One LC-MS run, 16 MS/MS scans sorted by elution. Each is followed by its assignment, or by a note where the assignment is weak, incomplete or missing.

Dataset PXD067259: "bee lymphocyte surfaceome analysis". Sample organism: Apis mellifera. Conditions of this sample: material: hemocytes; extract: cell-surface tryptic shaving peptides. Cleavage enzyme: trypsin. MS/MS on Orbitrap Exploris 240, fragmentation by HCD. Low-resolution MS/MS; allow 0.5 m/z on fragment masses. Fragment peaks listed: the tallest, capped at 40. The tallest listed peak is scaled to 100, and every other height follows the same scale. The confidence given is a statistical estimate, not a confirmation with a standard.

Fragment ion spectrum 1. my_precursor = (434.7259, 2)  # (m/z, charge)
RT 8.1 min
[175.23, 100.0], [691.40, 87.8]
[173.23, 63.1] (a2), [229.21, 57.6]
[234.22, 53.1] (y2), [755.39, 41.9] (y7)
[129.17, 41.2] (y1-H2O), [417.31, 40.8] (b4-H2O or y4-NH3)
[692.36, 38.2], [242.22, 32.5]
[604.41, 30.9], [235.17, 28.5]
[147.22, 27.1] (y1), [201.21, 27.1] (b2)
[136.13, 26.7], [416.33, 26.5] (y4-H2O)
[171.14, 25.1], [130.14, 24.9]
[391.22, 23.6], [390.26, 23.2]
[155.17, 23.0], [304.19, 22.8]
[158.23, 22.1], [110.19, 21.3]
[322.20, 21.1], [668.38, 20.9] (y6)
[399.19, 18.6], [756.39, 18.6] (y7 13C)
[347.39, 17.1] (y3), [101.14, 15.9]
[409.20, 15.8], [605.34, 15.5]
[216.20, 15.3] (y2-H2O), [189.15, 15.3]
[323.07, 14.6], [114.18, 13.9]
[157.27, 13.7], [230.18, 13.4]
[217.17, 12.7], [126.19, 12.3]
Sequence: LSSM[+15.9949]SISK (confidence 98%)
Taxon: Apis mellifera

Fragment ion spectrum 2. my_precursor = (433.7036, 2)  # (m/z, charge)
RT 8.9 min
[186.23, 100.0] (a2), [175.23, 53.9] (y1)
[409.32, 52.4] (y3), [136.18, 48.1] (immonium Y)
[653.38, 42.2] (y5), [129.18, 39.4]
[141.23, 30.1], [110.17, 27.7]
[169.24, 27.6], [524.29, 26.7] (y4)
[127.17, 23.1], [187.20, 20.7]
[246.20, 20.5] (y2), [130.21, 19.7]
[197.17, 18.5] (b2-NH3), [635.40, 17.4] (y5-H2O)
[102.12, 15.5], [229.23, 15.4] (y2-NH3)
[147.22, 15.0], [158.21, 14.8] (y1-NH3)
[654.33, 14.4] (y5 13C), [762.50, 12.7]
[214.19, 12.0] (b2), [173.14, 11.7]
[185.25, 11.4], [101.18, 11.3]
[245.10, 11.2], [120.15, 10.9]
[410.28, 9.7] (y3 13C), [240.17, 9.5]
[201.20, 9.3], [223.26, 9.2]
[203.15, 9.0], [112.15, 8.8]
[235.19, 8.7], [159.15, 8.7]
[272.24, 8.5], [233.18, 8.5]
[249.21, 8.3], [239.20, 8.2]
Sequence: NVEDYAR (confidence 90%)
Taxon: Apis mellifera

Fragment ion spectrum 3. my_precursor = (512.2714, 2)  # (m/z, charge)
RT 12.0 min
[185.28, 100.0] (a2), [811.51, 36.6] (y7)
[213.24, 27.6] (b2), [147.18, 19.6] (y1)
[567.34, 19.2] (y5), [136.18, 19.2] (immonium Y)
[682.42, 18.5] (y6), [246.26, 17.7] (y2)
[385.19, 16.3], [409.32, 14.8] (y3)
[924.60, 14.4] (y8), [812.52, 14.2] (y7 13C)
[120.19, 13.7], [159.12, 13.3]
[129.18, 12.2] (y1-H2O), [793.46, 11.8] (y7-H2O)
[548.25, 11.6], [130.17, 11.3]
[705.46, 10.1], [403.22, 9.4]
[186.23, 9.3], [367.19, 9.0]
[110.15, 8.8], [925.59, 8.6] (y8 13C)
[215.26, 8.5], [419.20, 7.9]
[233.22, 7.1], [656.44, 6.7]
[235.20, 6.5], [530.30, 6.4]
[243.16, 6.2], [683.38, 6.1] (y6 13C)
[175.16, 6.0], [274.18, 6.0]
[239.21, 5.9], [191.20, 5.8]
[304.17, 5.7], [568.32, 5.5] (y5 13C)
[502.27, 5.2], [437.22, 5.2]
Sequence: VLEDGTYVK (confidence 99%)
Taxon: Apis mellifera

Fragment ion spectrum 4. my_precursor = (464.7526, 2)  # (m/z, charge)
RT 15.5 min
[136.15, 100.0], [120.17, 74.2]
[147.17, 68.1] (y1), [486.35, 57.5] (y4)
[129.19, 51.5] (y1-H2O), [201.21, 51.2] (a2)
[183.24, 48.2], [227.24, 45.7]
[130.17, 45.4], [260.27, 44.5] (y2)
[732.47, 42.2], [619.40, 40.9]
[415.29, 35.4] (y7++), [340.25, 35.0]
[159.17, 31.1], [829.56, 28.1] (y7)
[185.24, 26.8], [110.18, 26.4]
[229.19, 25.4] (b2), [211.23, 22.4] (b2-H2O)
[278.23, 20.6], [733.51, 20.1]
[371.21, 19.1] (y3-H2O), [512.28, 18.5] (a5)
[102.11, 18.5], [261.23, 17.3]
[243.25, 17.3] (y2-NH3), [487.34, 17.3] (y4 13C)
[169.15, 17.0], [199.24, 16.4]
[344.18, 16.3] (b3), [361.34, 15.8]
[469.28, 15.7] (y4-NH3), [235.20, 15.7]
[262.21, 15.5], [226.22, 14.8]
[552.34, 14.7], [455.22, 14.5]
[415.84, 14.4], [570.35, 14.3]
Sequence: VEDVPELK (confidence 90%)
Taxon: Apis mellifera

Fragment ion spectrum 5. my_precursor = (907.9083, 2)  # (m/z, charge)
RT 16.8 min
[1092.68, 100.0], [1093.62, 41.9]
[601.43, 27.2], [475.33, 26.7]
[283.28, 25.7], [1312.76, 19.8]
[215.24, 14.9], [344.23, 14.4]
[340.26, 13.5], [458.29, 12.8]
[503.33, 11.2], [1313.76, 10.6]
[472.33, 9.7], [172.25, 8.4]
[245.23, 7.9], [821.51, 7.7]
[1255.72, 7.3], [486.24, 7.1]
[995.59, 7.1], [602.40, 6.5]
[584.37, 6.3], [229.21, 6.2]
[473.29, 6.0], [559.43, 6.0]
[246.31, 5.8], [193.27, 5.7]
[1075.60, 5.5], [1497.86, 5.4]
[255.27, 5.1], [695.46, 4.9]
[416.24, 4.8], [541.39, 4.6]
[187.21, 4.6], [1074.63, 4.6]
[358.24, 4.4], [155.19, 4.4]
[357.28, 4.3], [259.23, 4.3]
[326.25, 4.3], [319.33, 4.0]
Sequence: unknown

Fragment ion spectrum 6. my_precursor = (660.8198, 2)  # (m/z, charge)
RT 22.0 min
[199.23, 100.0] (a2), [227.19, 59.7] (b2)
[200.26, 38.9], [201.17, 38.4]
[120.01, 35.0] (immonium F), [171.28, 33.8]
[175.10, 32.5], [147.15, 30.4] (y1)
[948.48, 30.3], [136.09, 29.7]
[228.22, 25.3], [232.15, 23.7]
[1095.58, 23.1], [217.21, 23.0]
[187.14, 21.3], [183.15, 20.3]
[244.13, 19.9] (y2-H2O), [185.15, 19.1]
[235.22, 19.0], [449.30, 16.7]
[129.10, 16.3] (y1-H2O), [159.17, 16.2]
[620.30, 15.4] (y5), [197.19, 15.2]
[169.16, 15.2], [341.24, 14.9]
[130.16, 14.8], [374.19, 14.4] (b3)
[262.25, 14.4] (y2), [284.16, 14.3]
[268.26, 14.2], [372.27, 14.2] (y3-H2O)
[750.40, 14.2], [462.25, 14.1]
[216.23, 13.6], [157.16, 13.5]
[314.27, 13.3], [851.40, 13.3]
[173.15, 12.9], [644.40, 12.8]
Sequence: IIFPTEDDQDK (confidence 85%)
Taxon: Apis mellifera

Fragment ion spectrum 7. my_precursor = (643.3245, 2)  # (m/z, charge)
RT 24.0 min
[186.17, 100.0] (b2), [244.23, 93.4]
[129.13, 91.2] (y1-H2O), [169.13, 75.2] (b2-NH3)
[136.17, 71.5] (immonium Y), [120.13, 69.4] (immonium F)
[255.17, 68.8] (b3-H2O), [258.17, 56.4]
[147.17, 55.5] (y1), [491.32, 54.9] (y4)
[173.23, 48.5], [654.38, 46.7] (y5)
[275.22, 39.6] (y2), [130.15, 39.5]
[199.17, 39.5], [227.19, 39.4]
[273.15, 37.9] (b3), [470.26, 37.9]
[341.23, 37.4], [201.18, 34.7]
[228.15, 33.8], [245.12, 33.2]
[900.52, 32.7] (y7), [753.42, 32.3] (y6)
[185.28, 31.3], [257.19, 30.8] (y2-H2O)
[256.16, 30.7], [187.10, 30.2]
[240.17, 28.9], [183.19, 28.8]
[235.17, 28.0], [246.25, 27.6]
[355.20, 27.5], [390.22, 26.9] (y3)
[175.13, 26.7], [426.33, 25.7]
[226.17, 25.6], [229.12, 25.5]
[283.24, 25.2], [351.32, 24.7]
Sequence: GQSLFVYTDQK (confidence 99%)

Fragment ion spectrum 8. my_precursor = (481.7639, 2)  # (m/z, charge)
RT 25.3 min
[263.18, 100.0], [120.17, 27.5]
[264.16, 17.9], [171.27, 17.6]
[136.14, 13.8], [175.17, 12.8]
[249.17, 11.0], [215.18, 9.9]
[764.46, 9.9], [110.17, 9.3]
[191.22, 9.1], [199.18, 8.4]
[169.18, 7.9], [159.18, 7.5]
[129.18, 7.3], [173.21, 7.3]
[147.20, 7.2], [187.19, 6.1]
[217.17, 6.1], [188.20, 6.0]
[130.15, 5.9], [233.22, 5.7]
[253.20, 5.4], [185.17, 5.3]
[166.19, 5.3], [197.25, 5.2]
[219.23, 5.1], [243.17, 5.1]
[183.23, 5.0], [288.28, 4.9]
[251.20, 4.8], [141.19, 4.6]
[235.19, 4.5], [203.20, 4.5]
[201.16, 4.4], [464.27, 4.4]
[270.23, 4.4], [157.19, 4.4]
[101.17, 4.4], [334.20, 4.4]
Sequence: unassigned

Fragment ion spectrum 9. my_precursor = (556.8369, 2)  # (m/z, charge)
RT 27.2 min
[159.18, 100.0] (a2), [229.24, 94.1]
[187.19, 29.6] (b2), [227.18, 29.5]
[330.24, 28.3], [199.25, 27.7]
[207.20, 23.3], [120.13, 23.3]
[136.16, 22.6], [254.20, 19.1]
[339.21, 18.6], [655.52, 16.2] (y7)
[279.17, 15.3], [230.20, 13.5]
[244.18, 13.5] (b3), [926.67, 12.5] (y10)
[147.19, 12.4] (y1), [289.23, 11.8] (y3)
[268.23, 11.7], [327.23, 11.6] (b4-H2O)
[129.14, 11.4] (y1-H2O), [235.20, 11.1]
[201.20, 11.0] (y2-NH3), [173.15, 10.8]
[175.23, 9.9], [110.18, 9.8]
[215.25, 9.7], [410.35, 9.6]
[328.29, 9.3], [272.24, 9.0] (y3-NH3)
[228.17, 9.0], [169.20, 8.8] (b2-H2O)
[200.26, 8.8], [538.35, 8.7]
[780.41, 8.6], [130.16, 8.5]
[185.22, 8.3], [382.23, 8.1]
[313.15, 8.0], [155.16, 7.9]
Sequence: SVGTLVPGIAAK (confidence 95%)
Taxon: Apis mellifera

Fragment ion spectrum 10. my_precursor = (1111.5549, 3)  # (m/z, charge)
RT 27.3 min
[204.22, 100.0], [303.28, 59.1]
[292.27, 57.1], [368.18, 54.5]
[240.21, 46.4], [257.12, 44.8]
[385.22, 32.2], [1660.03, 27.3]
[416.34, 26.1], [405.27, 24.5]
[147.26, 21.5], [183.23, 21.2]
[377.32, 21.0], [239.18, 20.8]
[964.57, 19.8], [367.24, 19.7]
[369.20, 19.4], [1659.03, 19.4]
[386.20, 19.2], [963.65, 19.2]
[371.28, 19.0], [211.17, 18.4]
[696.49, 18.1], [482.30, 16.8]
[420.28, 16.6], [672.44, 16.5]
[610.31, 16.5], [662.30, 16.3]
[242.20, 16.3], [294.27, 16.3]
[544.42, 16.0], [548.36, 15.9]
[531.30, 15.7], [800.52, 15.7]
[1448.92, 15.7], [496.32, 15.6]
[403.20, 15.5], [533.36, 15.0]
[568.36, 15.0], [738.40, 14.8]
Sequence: not identified

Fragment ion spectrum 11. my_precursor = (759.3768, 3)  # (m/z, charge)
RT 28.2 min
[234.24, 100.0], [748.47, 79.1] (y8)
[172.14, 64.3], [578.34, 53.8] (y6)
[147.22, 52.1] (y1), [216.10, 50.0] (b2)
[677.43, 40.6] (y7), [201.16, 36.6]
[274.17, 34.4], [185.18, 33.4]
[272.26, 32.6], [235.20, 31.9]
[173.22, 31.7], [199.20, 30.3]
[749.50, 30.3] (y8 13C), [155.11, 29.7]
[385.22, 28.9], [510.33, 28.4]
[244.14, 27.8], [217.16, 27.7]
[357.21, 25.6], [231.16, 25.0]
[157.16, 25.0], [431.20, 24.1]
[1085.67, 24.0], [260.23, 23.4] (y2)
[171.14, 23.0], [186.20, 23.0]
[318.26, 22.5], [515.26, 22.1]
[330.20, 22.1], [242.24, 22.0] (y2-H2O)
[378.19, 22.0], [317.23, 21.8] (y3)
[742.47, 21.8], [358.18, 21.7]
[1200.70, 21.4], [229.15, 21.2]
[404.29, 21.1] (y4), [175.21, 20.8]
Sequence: TNSNYTHLPSAENVAVSSSGLK (confidence 90%)
Taxon: Apis mellifera

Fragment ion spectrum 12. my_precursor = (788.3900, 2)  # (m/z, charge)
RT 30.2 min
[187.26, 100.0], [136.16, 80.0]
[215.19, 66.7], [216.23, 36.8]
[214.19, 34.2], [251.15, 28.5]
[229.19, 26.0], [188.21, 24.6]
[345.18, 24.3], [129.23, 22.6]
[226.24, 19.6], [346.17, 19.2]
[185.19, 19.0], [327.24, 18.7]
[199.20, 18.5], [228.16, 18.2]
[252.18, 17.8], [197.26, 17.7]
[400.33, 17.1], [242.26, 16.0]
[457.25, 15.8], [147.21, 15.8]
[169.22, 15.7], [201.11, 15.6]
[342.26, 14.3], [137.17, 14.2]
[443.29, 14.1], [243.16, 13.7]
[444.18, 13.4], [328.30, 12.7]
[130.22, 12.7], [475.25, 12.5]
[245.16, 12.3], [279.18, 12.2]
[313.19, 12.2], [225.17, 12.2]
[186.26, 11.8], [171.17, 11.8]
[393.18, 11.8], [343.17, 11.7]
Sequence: not identified

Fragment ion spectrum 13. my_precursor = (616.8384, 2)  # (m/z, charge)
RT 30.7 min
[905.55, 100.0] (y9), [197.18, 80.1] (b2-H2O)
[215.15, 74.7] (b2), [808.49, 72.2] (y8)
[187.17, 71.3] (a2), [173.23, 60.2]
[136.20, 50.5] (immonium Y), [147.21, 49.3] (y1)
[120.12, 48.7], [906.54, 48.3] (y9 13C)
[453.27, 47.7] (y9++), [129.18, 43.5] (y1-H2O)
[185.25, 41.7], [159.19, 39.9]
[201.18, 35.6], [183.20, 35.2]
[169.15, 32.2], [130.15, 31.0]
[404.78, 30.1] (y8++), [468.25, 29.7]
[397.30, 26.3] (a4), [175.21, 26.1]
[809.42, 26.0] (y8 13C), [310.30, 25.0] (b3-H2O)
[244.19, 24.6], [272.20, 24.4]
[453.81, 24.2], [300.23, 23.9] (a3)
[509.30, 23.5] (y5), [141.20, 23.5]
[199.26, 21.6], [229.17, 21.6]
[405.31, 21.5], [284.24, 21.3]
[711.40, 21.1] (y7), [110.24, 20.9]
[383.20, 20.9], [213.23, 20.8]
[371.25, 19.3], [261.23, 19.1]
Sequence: ITIPPAMAYGAK (confidence 98%)
Taxon: Apis mellifera

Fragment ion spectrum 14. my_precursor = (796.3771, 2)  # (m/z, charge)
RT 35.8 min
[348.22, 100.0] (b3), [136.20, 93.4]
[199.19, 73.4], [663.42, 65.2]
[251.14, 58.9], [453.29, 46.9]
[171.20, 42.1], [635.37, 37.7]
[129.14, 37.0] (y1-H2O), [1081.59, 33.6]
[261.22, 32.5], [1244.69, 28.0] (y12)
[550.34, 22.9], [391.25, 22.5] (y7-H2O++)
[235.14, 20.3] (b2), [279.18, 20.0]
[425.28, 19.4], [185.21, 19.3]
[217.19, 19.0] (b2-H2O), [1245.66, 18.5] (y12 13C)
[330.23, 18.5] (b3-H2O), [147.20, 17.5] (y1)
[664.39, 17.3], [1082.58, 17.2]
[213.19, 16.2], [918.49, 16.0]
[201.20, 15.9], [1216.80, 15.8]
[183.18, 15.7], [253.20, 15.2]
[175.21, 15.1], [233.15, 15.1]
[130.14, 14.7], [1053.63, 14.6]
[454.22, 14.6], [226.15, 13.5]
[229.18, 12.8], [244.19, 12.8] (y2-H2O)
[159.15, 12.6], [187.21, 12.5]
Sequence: FSLTGTSVFSDSTDK (confidence 55%)

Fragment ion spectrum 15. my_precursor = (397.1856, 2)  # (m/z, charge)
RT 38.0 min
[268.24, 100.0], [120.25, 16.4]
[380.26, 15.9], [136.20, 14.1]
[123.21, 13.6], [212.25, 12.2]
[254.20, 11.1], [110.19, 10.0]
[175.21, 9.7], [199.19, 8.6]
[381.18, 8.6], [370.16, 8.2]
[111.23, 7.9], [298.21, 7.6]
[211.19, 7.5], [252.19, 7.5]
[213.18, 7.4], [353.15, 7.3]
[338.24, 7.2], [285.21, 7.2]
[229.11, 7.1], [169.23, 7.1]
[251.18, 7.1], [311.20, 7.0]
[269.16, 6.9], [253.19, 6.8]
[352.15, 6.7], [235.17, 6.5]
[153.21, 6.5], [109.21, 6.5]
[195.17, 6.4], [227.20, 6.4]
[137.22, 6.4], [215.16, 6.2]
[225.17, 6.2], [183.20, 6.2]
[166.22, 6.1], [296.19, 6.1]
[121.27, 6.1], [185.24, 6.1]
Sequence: no reliable match

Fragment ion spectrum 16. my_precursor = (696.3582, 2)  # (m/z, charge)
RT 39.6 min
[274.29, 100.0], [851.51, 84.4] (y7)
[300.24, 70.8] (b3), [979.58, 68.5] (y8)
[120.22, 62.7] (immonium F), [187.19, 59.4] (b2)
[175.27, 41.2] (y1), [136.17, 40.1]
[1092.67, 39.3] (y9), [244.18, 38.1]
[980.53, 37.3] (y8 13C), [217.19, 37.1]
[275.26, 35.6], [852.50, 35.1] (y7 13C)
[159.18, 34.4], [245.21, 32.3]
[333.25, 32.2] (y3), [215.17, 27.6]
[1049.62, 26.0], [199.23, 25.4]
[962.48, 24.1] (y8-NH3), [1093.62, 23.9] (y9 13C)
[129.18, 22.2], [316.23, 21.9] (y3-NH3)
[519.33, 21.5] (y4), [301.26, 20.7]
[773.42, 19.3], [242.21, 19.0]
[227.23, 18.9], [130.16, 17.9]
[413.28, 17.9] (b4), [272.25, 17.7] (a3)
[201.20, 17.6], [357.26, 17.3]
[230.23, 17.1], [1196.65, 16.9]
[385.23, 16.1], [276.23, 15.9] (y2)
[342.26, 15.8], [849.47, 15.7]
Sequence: DAIIQGFQWGTR (confidence 99%)
Taxon: Apis mellifera